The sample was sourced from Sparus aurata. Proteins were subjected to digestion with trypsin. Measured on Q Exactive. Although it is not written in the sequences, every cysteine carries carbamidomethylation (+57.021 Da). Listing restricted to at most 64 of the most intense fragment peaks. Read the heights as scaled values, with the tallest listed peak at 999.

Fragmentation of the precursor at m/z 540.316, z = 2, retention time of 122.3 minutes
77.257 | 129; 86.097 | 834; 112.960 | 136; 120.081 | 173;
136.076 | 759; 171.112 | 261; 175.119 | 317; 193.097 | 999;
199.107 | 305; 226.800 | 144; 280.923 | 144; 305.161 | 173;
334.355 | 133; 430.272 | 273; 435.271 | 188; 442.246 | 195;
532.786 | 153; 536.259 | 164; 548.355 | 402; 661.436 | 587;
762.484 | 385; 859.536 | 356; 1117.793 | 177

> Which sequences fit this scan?
GYPTLLIFR (0.99)

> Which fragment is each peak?
86.10 imm. L/I, 120.08 imm. F, 136.08 imm. Y, 171.11 internal PT-CO, 175.12 y1, 193.10 a2, 199.11 internal PT, 305.16 y2-NH3, 430.27 y7²⁺, 435.27 y3, 548.36 y4, 661.44 y5, 762.48 y6, 859.54 y7

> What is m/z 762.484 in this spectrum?
m/z 762.484 is assigned as y6, that is, the last 6 residues (TLLIFR), charge 1+.